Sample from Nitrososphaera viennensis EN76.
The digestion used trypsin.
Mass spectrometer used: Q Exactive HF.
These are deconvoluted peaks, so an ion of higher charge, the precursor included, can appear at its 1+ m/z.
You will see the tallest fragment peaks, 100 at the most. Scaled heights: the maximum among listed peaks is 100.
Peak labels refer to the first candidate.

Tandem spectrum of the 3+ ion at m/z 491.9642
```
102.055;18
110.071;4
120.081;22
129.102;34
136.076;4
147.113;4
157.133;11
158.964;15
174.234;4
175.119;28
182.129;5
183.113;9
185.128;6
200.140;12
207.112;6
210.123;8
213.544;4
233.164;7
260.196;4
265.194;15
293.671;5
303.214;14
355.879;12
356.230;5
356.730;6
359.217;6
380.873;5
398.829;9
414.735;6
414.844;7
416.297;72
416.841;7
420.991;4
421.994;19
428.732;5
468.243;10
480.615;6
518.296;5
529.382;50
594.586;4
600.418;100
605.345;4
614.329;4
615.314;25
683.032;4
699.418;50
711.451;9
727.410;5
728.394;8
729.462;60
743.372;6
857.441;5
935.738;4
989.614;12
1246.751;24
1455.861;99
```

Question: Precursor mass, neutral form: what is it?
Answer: 1472.871 Da, calculated as (m/z − 1.00728) × 3.

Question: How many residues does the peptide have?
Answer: It contains 12 residues.

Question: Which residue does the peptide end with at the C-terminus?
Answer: Arginine (R)

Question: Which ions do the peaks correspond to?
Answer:
102.055	imm E
120.081	imm F
157.133	int. AI-CO
175.119	y1
185.128	int. AI
200.140	a2
210.123	b2-H2O
265.194	y4^2
303.214	y2
356.230	b3
416.297	y3
428.732	b7-H2O^2
468.243	b4-NH3
518.296	int. KEFL
529.382	y4
600.418	y5
614.329	b5-H2O
615.314	b5-NH3
711.451	y6-H2O
727.410	b6-H2O
728.394	b6-NH3
729.462	y6
857.441	b7-NH3
989.614	y8
1246.751	y10

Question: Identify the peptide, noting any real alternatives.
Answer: QVKEFLEAILKR
Reliability: confident, 99%